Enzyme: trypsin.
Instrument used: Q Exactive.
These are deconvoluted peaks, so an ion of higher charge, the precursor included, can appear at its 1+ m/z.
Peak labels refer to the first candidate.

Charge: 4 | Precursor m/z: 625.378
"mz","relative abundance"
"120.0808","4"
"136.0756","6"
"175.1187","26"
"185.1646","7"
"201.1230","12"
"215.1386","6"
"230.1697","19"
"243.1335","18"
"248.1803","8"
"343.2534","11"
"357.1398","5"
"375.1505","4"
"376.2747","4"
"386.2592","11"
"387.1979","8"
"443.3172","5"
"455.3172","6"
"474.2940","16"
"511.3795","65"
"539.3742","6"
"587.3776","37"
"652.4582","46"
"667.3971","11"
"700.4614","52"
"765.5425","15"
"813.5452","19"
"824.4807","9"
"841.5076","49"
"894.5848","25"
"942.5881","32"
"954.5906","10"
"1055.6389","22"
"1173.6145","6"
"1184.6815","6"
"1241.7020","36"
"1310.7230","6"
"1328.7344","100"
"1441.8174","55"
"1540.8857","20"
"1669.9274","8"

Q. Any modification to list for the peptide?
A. Yes, it carries a TMT 6/10/11-plex tag on the N-terminus, oxidation on M2 and a TMT 6/10/11-plex tag on K15.

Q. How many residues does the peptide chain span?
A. The peptide is 18 residues long.

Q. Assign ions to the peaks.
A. y(1) (175.1187), y(3) (387.1979), y(5) (841.5076), y(6) (954.5906), y(7) (1055.6389), y(8) (1184.6815), y(9) (1241.7020), y(10) (1328.7344), y(11) (1441.8174), y(12) (1540.8857), y(13) (1669.9274), b(1) (343.2534), y(5)-NH3 (824.4807), y(10)-H2O (1310.7230), b(3)-CH4SO (539.3742), b(4)-CH4SO (652.4582), b(5)-CH4SO (765.5425), b(6)-CH4SO (894.5848), int(IS) (201.1230), int(TL) (215.1386), int(LE) (243.1335), int(SGET) (375.1505), int(PK(tmt)) (455.3172), int(PK(tmt)PD) (667.3971), tag ion (230.1697)

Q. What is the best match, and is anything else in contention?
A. {"(tmt)-LM(ox)LLLEVISGETLPK(tmt)PDR": 0.99}

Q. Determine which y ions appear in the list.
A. y1, y3, y5, y6, y7, y8, y9, y10, y11, y12 and y13.

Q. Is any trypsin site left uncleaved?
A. No.